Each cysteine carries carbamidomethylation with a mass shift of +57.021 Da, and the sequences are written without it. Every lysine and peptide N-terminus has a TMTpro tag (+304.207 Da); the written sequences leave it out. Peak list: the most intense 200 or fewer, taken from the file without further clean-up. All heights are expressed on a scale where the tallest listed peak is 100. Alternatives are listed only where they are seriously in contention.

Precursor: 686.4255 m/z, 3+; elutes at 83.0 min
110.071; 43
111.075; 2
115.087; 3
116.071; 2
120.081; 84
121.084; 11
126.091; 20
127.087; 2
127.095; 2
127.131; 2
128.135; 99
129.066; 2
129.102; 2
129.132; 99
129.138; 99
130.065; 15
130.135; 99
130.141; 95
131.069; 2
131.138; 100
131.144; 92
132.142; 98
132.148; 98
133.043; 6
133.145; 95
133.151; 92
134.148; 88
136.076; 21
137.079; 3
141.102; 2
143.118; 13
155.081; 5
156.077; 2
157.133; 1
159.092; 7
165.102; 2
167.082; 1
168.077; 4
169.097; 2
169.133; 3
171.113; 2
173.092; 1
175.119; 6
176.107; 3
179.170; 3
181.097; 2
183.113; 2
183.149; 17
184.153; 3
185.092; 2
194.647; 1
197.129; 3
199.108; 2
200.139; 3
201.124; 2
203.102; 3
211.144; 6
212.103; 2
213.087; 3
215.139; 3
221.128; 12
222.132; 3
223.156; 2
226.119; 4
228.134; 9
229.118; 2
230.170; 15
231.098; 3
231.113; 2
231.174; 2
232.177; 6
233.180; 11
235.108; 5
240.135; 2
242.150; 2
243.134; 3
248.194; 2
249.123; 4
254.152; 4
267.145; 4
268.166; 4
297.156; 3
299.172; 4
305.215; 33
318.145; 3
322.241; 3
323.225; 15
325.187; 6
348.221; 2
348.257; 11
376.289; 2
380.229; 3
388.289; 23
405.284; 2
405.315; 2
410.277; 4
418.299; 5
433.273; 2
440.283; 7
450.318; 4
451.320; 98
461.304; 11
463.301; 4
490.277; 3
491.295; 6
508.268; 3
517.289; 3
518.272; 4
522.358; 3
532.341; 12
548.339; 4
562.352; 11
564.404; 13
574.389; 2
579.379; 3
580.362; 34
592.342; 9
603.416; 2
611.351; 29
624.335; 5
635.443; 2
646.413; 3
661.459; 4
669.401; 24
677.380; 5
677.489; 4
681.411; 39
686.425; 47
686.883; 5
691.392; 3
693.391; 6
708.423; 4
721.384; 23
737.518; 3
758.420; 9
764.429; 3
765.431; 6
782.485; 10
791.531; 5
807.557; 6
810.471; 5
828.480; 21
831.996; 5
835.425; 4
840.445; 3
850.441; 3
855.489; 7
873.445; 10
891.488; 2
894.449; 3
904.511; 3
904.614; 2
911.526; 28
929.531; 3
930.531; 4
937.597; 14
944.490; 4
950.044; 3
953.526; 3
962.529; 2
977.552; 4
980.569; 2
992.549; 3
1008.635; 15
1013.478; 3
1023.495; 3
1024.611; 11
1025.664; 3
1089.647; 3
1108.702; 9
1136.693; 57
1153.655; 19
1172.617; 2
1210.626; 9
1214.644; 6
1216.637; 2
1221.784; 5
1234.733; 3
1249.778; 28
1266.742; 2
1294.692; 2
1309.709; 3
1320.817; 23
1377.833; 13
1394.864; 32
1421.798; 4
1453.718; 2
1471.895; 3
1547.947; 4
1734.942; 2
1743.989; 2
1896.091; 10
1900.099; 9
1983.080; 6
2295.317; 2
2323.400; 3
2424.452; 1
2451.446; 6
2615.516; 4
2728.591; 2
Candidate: VQHLELELNLLK
Certainty: almost certain, 99%
Other contenders: n/a
Modifications: only the fixed ones; Molecular formula: C82[13C]14H163N19[15N]4O25; Monoisotopic mass: 2056.2542 Da; Precursor error: +0.2 ppm; Backbone bonds with an ion: 10 of 11; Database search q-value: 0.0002; Organism: Rattus norvegicus
Peak annotations:
  131.138 reporter
  129.132 reporter
  130.135 reporter
  129.138 reporter
  128.135 reporter
  132.148 reporter
  132.142 reporter
  451.320 y1
  133.145 reporter
  130.141 reporter
  133.151 reporter
  131.144 reporter
  134.148 reporter
  686.425 precursor+++
  110.071 Imm-H
  305.215 whole tag
  911.526 b5
  669.401 b3
  1153.655 b7
  564.404 y2
  532.341 b2
  1024.611 b6
  782.485 b4
  791.531 y4
  677.489 y3
  1266.742 b8
  904.614 y5
  111.075 Imm-H M+1
  376.289 a1
  127.131 reporter

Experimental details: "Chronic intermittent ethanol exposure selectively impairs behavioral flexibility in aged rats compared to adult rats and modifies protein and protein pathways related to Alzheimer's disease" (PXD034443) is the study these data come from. Sample origin: Rattus norvegicus. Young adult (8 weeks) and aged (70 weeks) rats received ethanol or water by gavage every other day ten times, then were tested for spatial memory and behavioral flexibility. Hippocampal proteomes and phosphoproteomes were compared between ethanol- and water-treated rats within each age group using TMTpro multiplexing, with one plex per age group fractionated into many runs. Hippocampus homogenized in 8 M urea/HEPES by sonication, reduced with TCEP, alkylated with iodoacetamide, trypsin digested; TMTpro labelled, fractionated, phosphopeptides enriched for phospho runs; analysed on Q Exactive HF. Conditions of this sample: material: hippocampus; time: aged (70 weeks old at start); tmt mix: ethanol gavage and water gavage rats; fraction: 9. Protease for the digest: trypsin. For these measurements the instrument was Q Exactive HF.